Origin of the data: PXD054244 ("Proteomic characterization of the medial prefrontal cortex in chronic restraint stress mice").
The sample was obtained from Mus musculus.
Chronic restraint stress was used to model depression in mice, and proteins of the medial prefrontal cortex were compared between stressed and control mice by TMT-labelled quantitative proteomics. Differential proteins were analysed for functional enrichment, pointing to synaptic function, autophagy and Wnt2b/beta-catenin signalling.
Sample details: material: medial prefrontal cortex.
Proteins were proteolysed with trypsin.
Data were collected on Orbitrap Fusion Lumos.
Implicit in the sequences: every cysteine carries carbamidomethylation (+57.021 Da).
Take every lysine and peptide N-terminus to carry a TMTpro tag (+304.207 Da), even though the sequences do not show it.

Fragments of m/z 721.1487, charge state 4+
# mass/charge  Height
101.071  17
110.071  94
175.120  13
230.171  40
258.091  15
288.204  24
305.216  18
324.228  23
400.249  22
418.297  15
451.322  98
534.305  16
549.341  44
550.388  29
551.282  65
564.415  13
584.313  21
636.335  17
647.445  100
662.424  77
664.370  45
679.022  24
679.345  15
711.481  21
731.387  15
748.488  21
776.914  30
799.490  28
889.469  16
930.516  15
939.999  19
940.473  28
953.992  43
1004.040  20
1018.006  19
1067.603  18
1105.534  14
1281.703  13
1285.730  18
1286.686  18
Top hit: LMLHMHVDRDPQEQVTPVK
Match confidence: 99%
Modifications: only the fixed ones; Formula: C114[13C]14H211N31[15N]4O35S2; Share of listed intensity explained: 66%; Bond coverage: 15 of 18; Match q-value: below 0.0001; From protein: Inositol 1,4,5-trisphosphate-gated calcium channel ITPR1 (Itpr1, P11881); Protein positions: 784-802; Observed mass: 2880.566 Da
Fragment matches:
ion	m/z
y1	451.322
y2	550.388
y3	647.445
y3 2+	324.228
y4	748.488
y11 3+	534.305
b1	418.297
b2	549.341
b3	662.424
b4	799.490
b4 2+	400.249
b5	930.516
b6	1067.603
b8	1281.703
b10 2+	776.914
b12 2+	889.469
b13 2+	953.992
b13 3+	636.335
b14 2+	1018.006
b14 3+	679.022
imm(Q)	101.071
imm(H)	110.071
whole tag	305.216